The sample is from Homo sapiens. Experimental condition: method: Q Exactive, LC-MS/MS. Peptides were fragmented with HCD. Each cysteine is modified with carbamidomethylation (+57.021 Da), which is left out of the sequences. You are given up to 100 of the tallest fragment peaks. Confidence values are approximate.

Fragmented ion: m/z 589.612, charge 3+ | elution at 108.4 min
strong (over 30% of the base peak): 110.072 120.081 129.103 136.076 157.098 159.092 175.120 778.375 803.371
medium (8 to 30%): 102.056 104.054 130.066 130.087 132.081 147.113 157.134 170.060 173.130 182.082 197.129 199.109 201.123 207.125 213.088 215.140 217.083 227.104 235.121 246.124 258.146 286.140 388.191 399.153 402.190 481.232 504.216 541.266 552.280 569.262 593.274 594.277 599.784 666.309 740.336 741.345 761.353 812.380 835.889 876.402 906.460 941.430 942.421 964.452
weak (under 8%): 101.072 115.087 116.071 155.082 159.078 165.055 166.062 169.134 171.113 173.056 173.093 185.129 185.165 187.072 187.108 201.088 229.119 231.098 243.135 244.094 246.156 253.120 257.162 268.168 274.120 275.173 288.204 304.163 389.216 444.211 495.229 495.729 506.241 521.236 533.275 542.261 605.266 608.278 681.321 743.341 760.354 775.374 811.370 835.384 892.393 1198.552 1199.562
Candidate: PN[Deamidated]GEGLPHWPEYNQK [99%]
PTMs: deamidation on N2; Molecular formula: C80H111N21O25; Theoretical neutral mass: 1765.8060 Da; Share of listed intensity explained: 50%; Bonds covered: 12 of 14; Protein: Liver carboxylesterase 1 (CES1, P23141); Position in protein: 509-523
Peaks accounted for:
159.092,W immonium
129.103,y1-H2O
778.375,y6
110.072,H immonium
803.371,b8
136.076,Y immonium
402.190,b8 2+
569.262,b6
147.113,y1
258.146,y2-NH3
102.056,E immonium
213.088,b2
541.266,a6
130.087,y1-NH3
552.280,y4
964.452,y7
666.309,b7
761.353,y6-NH3
599.784,y9 2+
835.889,y14 2+ M+1
399.153,b4
257.162,y2-H2O
101.072,Q immonium
244.094,internal GEG
835.384,y14 2+
775.374,a8
681.321,y5
542.261,y8-H2O 2+
495.729,b9 2+ M+1
495.229,b9 2+
275.173,y2
608.278,b11 2+
389.216,y3
268.168,internal GLP